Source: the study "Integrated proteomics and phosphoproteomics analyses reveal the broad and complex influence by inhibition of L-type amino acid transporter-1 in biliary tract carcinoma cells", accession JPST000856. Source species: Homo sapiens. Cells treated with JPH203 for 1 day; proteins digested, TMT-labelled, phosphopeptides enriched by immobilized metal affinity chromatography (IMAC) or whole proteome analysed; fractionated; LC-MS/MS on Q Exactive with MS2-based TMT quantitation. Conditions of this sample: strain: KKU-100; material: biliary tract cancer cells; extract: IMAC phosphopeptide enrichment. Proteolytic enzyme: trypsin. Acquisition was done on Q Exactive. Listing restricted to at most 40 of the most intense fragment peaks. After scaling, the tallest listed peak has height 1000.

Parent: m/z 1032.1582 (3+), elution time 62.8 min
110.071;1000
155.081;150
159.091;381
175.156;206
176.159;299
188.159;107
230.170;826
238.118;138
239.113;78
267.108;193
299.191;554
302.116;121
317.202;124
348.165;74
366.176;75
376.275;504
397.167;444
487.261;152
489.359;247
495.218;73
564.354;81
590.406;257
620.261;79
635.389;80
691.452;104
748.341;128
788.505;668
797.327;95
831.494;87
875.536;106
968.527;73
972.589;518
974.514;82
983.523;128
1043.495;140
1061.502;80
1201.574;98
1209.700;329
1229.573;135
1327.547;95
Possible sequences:
1) [TMT6plex]-S[Phospho]PGSGSQSSGWHEVEPGM[Oxidation]PSPTTLK[TMT6plex] (confidence 85%)
Mods: a TMT 6/10/11-plex tag on the N-terminus, phosphorylation on S1, oxidation on M18 and a TMT 6/10/11-plex tag on K25
Calculated mass: 3093.4520 Da
Protein's organism: Homo sapiens
Precursor neutral mass: 3093.453 Da
Residues the ladder does not order: P2-W11, H12-E13, V14-M18
Interpreted peaks:
y1	376.275
y2	489.359
y3	590.406
y4	691.452
y5	788.505
y6	875.536
y7	972.589
b1	397.167
b11	1327.547
b13++	797.327
y10-CH4SO	1209.700
b4-H2O	620.261
b10-H3PO4	1043.495
b11-H3PO4	1229.573
b13-H3PO4++	748.341
int PG	155.081
int HE-CO	239.113
int HE	267.108
int PGM[Oxidation]	302.116
int HEV-H2O	348.165
int HEV	366.176
int HEVE	495.218
immonium H	110.071
immonium W	159.091
whole tag	230.170